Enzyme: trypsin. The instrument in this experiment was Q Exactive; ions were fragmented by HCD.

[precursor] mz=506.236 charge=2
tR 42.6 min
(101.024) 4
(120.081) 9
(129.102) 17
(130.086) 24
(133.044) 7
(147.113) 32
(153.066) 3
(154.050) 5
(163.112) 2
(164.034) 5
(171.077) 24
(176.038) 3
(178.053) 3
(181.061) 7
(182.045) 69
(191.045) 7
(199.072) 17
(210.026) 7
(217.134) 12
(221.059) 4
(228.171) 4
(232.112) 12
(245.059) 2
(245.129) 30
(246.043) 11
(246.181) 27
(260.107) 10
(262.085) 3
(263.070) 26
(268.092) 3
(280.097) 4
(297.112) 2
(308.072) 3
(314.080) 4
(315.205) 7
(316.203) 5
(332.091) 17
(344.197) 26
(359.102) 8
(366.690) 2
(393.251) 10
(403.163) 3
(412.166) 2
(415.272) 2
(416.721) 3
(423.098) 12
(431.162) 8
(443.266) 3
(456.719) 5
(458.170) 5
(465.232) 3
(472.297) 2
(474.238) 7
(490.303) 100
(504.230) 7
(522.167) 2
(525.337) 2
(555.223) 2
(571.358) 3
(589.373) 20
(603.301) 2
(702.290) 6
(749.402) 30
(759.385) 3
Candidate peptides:
#1 DM(ox)C(cam)VPFVK (99%)
Mods: oxidation on M2 and carbamidomethylation on C3
Monoisotopic mass: 1010.4565 Da
Bonds covered: 6 of 7
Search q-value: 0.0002
Precursor neutral mass: 1010.457 Da
Order not shown by the fragments: D1-M2
What each peak is: y1 = 147.113, y2 = 246.181, y3 = 393.251, y4 = 490.303, y5 = 589.373, y6 = 749.402, b2 = 263.070, b3 = 423.098, b4 = 522.167, y1-H2O = 129.102, y1-NH3 = 130.086, y2-H2O = 228.171, y6-NH3 2+ = 366.690, b2-CH4SO = 199.072, b2-H2O = 245.059, b3-CH4SO = 359.102, b4-CH4SO = 458.170, b5-CH4SO = 555.223, b6-CH4SO = 702.290, prec-CH4SO 2+ = 474.238, int PF-CO = 217.134, int C(cam)V-CO = 232.112, int PF = 245.129, int C(cam)V = 260.107, int M(ox)C(cam) = 308.072, int VPF = 344.197, int VPFV = 443.266, int C(cam)VPF = 504.230, Imm-F = 120.081, Imm-C(cam) = 133.044